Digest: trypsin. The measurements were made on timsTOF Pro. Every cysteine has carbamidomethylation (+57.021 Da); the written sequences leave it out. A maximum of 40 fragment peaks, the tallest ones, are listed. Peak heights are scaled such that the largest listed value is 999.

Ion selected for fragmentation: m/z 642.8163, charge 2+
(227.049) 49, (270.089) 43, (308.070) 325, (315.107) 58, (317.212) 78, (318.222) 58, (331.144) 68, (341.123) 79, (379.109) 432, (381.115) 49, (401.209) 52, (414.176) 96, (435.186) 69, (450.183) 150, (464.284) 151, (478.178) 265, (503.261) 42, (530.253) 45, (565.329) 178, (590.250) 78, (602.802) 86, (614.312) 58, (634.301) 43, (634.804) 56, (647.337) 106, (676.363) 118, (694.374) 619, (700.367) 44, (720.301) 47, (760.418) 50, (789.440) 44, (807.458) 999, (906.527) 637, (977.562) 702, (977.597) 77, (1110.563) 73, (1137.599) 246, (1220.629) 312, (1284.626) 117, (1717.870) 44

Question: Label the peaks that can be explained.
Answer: y3 +GIK 317.212, y4 +F 464.284, y5 +T 565.329, y6 +E 694.374, y7 +I 807.458, y8 +V 906.527, y9 +A 977.562, y10 +C 1137.599, b2 +M(ox)C 308.070, b3 +A 379.109, b4 +V 478.178, b6 +IE 720.301, y6-H2O 676.363, y7-H2O 789.440, b4-CH4SO 414.176, a4 450.183, parent-NH3 2+ 634.301, parent 1284.626, int CAV 331.144, int ETFG 435.186, parent-NH3 2+ M+1 634.804

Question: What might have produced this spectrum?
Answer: M(ox)CAVIETFGIK (confident)

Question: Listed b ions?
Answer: b2, b3, b4 and b6.

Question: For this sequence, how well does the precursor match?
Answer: The m/z should be 642.8200 in theory, so the error is -5.7 ppm.